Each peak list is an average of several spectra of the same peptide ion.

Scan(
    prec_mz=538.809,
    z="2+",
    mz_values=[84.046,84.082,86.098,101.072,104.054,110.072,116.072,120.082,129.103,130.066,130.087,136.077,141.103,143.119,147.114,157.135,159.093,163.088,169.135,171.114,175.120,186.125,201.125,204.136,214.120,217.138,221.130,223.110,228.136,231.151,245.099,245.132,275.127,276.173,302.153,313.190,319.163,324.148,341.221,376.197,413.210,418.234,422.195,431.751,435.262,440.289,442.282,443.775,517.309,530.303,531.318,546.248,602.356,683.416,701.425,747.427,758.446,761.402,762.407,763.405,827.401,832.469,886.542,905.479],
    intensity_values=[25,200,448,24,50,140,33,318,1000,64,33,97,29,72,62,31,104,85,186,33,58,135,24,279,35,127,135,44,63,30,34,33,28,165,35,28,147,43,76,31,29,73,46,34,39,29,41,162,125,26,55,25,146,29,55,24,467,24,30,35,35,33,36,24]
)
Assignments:
84.082	imm K-NH3
86.098	imm L/I
120.082	imm F
129.103	y1-H2O
130.087	y1-NH3
143.119	internal VA-CO
147.114	y1
163.088	a1
171.114	internal VA
186.125	y2-H2O
204.136	y2
228.136	internal GVA
302.153	b2-NH3
319.163	y3
341.221	internal GVAL
376.197	b3
418.234	y4
435.262	y9-NH3++
443.775	y9++
530.303	parent-NH3++
531.318	y5
602.356	y6
683.416	y7-H2O
701.425	y7
886.542	y9
ID: [Carbamyl]-FKGVALVDGK, probability 98%
PTMs: carbamylation on the N-terminus
Chemical formula: C49H81N13O14
Bonds covered: 8 of 9
From protein: 3-hydroxyacyl-[acyl-carrier-protein] dehydratase FabZ (fabZ, P0A6Q6)
Residues: 127-136
Taxon: Escherichia coli

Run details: The sample comes from Escherichia coli. The fragments were produced by HCD.